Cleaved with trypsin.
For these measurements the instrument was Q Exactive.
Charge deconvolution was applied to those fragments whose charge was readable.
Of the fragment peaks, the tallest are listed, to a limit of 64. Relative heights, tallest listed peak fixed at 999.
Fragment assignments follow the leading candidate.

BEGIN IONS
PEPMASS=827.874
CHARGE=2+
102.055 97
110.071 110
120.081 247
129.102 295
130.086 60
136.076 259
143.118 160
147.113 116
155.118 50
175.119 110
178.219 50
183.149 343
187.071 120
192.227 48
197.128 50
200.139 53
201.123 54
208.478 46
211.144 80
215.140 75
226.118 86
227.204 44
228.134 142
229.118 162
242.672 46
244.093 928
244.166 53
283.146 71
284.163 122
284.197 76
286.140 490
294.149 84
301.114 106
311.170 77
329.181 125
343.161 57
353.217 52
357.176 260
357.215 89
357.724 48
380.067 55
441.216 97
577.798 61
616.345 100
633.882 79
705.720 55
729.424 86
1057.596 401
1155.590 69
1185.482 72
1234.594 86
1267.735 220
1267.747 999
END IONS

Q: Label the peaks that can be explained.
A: 147.113 y1 +K, 294.149 y2 +M(ox), 441.216 y3 +F, 1185.482 y9, 187.071 b2 +DA, 244.093 b3 +G, 357.176 b4 +L, 129.102 y1-H2O, 130.086 y1-NH3, 329.181 a4, 284.197 internal GLI, 102.055 imm. E, 120.081 imm. F

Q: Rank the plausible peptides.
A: DAGLIDEANEWFM(ox)K
Assignment confidence: 0.99

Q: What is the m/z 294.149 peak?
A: m/z 294.149 is y2: the last 2 residues (MK), charge 1+.

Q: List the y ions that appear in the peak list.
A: y1, y2, y3 and y9.

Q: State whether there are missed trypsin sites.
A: Missed sites: 0.